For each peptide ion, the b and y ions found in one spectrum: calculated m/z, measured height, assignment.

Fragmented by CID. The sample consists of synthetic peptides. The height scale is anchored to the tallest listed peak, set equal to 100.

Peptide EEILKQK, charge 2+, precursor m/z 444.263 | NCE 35
• 147.113=49% (y1+)
• 259.092=8% (b2+)
• 275.171=14% (y2+)
• 307.181=5% (b5++)
• 315.221=24% (y5++)
• 371.211=60% (b6++)
• 372.177=40% (b3+)
• 403.266=30% (y3+)
• 485.261=5% (b4+)
• 516.350=32% (y4+)
• 613.356=5% (b5+)
• 629.434=11% (y5+)
• 741.414=100% (b6+)
• 758.477=27% (y6+)

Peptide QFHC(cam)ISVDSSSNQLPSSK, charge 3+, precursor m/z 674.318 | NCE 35
• 207.100=1% (b3++)
• 234.145=1% (y2+)
• 266.160=1% (y5++)
• 276.134=1% (b2+)
• 321.177=3% (y3+)
• 330.190=2% (y6++)
• 343.658=2% (b5++)
• 387.174=1% (b6++)
• 387.211=1% (y7++)
• 418.230=85% (y4+)
• 430.727=3% (y8++)
• 436.708=1% (b7++)
• 474.243=2% (y9++)
• 494.221=8% (b8++)
• 517.759=4% (y10++)
• 531.314=19% (y5+)
• 537.737=6% (b9++)
• 573.224=3% (b4+)
• 575.273=4% (y11++)
• 581.253=8% (b10++)
• 624.769=7% (b11++)
• 624.807=7% (y12++)
• 659.372=13% (y6+)
• 668.323=5% (y13++)
• 681.791=2% (b12++)
• 686.308=2% (b5+)
• 724.865=1% (y14++)
• 745.820=20% (b13++)
• 773.340=10% (b6+)
• 773.415=10% (y7+)
• 802.362=100% (b14++)
• 850.888=6% (b15++)
• 860.447=11% (y8+)
• 872.408=4% (b7+)
• 873.410=4% (y16++)
• 894.404=6% (b16++)
• 937.921=7% (b17++)
• 946.944=1% (y17++)
• 947.479=6% (y9+)
• 987.435=3% (b8+)
• 1034.511=3% (y10+)
• 1074.467=2% (b9+)
• 1149.538=2% (y11+)
• 1161.499=1% (b10+)
• 1248.531=1% (b11+)
• 1248.607=1% (y12+)
• 1335.639=1% (y13+)
• 1362.574=1% (b12+)

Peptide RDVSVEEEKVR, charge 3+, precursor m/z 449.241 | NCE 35
• 175.119=23% (y1+)
• 186.106=1% (b3++)
• 201.645=12% (y3++)
• 266.166=17% (y4++)
• 272.135=9% (b2+)
• 274.187=41% (y2+)
• 279.156=1% (b5++)
• 330.687=10% (y5++)
• 343.677=3% (b6++)
• 371.204=10% (b3+)
• 395.209=13% (y6++)
• 402.282=42% (y3+)
• 408.198=1% (b7++)
• 444.743=1% (y7++)
• 458.236=48% (b4+)
• 472.720=1% (b8++)
• 488.259=5% (y8++)
• 531.325=55% (y4+)
• 536.767=1% (b9++)
• 537.793=12% (y9++)
• 557.304=100% (b5+)
• 586.301=15% (b10++)
• 595.307=9% (y10++)
• 660.367=67% (y5+)
• 686.347=67% (b6+)
• 789.410=29% (y6+)
• 815.389=34% (b7+)
• 888.479=2% (y7+)
• 944.432=13% (b8+)
• 975.511=1% (y8+)
• 1072.527=1% (b9+)
• 1074.579=1% (y9+)

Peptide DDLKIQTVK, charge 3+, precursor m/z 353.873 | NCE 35
• 147.113=23% (y1+)
• 174.118=1% (y3++)
• 231.061=24% (b2+)
• 238.147=3% (y4++)
• 246.181=11% (y2+)
• 293.166=2% (b5++)
• 294.689=7% (y5++)
• 347.229=23% (y3+)
• 357.195=1% (b6++)
• 358.737=11% (y6++)
• 407.719=6% (b7++)
• 415.279=100% (y7++)
• 457.253=11% (b8++)
• 472.240=12% (b4+)
• 472.792=12% (y8++)
• 475.287=3% (y4+)
• 585.324=1% (b5+)
• 588.372=5% (y5+)
• 713.383=1% (b6+)
• 716.466=1% (y6+)
• 814.430=1% (b7+)

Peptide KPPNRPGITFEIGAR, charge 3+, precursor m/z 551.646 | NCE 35
• 162.108=1% (b3++)
• 175.119=1% (y1+)
• 219.129=1% (b4++)
• 226.155=2% (b2+)
• 246.156=1% (y2+)
• 273.156=1% (y5++)
• 297.180=1% (b5++)
• 303.178=1% (y3+)
• 323.208=1% (b3+)
• 346.690=1% (y6++)
• 374.217=1% (b7++)
• 397.214=1% (y7++)
• 416.262=5% (y4+)
• 430.759=1% (b8++)
• 437.251=1% (b4+)
• 481.283=1% (b9++)
• 482.267=1% (y9++)
• 530.793=1% (y10++)
• 593.352=1% (b5+)
• 608.844=1% (y11++)
• 619.338=5% (b11++)
• 675.880=1% (b12++)
• 690.405=1% (b6+)
• 692.373=2% (y6+)
• 714.391=90% (y13++)
• 739.909=2% (b14++)
• 762.918=100% (y14++)
• 793.420=1% (y7+)
• 860.510=1% (b8+)
• 906.504=1% (y8+)
• 963.526=1% (y9+)
• 1060.579=1% (y10+)
• 1350.753=1% (b12+)
• 1407.774=1% (b13+)

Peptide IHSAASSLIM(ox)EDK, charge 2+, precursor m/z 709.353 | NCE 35
• 251.150=28% (b2+)
• 262.140=2% (y2+)
• 284.148=1% (b6++)
• 338.182=16% (b3+)
• 384.206=1% (b8++)
• 391.182=7% (y3+)
• 409.219=8% (b4+)
• 426.213=3% (y7++)
• 480.257=17% (b5+)
• 505.247=5% (y9++)
• 514.266=2% (b10++)
• 538.218=28% (y4+)
• 540.766=9% (y10++)
• 567.289=7% (b6+)
• 578.787=4% (b11++)
• 584.282=3% (y11++)
• 636.300=11% (b12++)
• 651.302=13% (y5+)
• 652.811=42% (y12++)
• 654.321=5% (b7+)
• 764.386=1% (y6+)
• 767.405=6% (b8+)
• 851.418=7% (y7+)
• 880.489=8% (b9+)
• 938.450=36% (y8+)
• 1009.487=31% (y9+)
• 1027.524=9% (b10+)
• 1080.524=35% (y10+)
• 1156.567=8% (b11+)
• 1167.556=100% (y11+)
• 1271.594=9% (b12+)
• 1304.615=1% (y12+)

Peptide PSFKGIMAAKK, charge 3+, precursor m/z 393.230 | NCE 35
• 138.108=1% (y2++)
• 147.113=16% (y1+)
• 185.092=8% (b2+)
• 209.145=3% (y4++)
• 230.631=4% (b4++)
• 259.142=2% (b5++)
• 274.665=11% (y5++)
• 275.208=11% (y2+)
• 315.684=14% (b6++)
• 331.207=3% (y6++)
• 332.160=4% (b3+)
• 346.245=11% (y3+)
• 359.718=4% (y7++)
• 381.204=53% (b7++)
• 417.282=30% (y4+)
• 423.765=8% (y8++)
• 452.241=6% (b9++)
• 460.255=13% (b4+)
• 497.299=41% (y9++)
• 516.289=24% (b10++)
• 517.277=25% (b5+)
• 540.815=100% (y10++)
• 548.323=20% (y5+)
• 630.361=9% (b6+)
• 661.407=1% (y6+)
• 718.428=9% (y7+)
• 761.401=3% (b7+)
• 832.439=4% (b8+)
• 846.523=1% (y8+)
• 903.476=15% (b9+)

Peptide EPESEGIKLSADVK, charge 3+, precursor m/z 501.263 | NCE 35
• 147.113=1% (y1+)
• 181.108=5% (y3++)
• 216.626=1% (y4++)
• 227.103=1% (b2+)
• 246.181=14% (y2+)
• 260.142=4% (y5++)
• 316.684=6% (y6++)
• 356.145=1% (b3+)
• 361.208=2% (y3+)
• 380.732=25% (y7++)
• 432.245=14% (y4+)
• 435.714=1% (b8++)
• 437.274=4% (y8++)
• 443.177=1% (b4+)
• 465.785=100% (y9++)
• 492.256=15% (b9++)
• 519.277=26% (y5+)
• 530.306=31% (y10++)
• 535.772=1% (b10++)
• 571.290=1% (b11++)
• 572.220=1% (b5+)
• 573.822=99% (y11++)
• 628.804=8% (b12++)
• 629.241=19% (b6+)
• 632.361=20% (y6+)
• 638.343=62% (y12++)
• 678.338=1% (b13++)
• 742.325=2% (b7+)
• 760.456=1% (y7+)
• 870.420=1% (b8+)
• 873.540=1% (y8+)
• 1070.536=1% (b10+)
• 1141.573=1% (b11+)

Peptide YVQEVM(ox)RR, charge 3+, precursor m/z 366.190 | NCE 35
• 175.119=2% (y1+)
• 239.631=1% (y3++)
• 263.139=16% (b2+)
• 289.166=5% (y4++)
• 331.220=1% (y2+)
• 353.687=7% (y5++)
• 391.198=2% (b3+)
• 417.716=100% (y6++)
• 461.726=2% (b7++)
• 467.250=26% (y7++)
• 478.255=1% (y3+)
• 520.240=1% (b4+)
• 577.324=1% (y4+)
• 619.309=1% (b5+)
• 706.366=1% (y5+)
• 766.344=1% (b6+)
• 834.425=1% (y6+)

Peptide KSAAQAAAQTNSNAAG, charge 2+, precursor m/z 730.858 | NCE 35
• 216.134=3% (b2+)
• 287.171=2% (b3+)
• 332.156=1% (y4+)
• 350.193=6% (b8++)
• 358.208=12% (b4+)
• 419.188=5% (y5+)
• 486.267=15% (b5+)
• 533.231=11% (y6+)
• 557.304=13% (b6+)
• 565.283=37% (b12++)
• 622.305=14% (b13++)
• 628.341=50% (b7+)
• 634.279=44% (y7+)
• 657.823=100% (b14++)
• 693.342=42% (b15++)
• 699.378=97% (b8+)
• 762.338=9% (y8+)
• 827.437=20% (b9+)
• 833.375=12% (y9+)
• 904.412=14% (y10+)
• 928.485=13% (b10+)
• 975.449=10% (y11+)
• 1042.528=2% (b11+)
• 1103.508=4% (y12+)
• 1129.560=3% (b12+)
• 1243.603=5% (b13+)
• 1314.640=7% (b14+)
• 1332.614=5% (y15+)

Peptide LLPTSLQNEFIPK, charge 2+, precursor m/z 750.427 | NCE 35
• 227.175=1% (b2+)
• 244.166=5% (y2+)
• 324.228=1% (b3+)
• 357.250=1% (y3+)
• 374.205=1% (y6++)
• 425.276=1% (b4+)
• 438.235=1% (y7++)
• 494.777=1% (y8++)
• 504.318=1% (y4+)
• 512.308=1% (b5+)
• 538.293=1% (y9++)
• 588.817=1% (y10++)
• 625.392=2% (b6+)
• 633.361=1% (y5+)
• 637.343=100% (y11++)
• 693.885=2% (y12++)
• 753.451=1% (b7+)
• 867.493=1% (b8+)
• 875.462=3% (y7+)
• 988.546=2% (y8+)
• 996.536=1% (b9+)
• 1075.578=2% (y9+)
• 1143.604=2% (b10+)
• 1176.626=1% (y10+)
• 1256.688=17% (b11+)
• 1273.679=5% (y11+)
• 1353.741=1% (b12+)